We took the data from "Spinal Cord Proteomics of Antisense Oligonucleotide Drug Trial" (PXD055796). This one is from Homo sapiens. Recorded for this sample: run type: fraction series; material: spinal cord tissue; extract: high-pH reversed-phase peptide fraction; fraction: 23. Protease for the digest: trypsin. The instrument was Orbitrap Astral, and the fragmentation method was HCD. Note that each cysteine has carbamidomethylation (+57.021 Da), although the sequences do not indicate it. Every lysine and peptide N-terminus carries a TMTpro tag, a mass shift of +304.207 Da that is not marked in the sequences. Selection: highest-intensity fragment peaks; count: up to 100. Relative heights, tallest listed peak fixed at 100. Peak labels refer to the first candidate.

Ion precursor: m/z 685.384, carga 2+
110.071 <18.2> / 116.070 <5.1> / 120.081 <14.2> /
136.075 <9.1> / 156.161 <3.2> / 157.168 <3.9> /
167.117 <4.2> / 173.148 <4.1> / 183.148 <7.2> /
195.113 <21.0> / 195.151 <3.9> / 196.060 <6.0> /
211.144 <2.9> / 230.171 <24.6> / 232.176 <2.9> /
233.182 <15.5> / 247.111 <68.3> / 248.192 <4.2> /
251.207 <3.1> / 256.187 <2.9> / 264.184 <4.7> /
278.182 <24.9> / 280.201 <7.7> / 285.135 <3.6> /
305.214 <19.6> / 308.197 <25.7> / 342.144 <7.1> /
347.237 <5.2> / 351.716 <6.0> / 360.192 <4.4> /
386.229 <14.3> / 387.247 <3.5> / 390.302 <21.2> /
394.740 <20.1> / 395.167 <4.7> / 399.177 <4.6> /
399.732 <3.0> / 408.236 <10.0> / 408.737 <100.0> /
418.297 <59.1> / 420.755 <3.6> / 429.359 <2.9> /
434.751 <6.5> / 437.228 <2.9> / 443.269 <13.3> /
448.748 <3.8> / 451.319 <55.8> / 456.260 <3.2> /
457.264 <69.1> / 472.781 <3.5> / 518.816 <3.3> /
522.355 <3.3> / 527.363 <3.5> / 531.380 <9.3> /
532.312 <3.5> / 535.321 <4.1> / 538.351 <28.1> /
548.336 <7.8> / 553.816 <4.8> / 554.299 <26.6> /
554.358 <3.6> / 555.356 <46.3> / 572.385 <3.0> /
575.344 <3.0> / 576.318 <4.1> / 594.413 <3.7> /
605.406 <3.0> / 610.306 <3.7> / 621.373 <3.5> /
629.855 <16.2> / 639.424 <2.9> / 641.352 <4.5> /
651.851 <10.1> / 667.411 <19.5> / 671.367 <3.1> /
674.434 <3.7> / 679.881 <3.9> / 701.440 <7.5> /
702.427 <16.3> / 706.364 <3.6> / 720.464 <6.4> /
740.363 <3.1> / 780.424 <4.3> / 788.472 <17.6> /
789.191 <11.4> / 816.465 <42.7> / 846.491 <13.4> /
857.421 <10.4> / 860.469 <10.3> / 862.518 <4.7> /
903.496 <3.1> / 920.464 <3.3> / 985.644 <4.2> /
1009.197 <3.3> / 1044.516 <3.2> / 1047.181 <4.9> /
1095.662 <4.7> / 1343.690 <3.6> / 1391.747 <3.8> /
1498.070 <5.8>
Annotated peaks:
247.11  y2
360.19  y3
554.30  y5
418.30  b1
555.36  b2
702.43  b3
816.47  b4
408.74  b4^2
457.26  b5^2
399.73  b4-H2O^2
448.75  b5-NH3^2
553.82  b7-NH3^2
390.30  a1
527.36  a2
674.43  a3
788.47  a4
167.12  int PP-CO
183.15  int PL-CO
195.11  int PP
211.14  int PL
285.14  int HF
308.20  int PPL
399.18  int HFN
110.07  immonium H
120.08  immonium F
305.21  tag ion
Peptide call: IHFNPPLPM
Conf.: 0.99
Molecular formula: C59[13C]7H101N13[15N]2O14S
Calculated monoisotopic mass: 1368.7549 Da
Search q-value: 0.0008
Protein match: Amine oxidase [flavin-containing] B (MAOB, P27338)
Position in protein: 272-280
Measured neutral mass: 1368.753 Da
Residues whose order the peaks leave open: P8-M9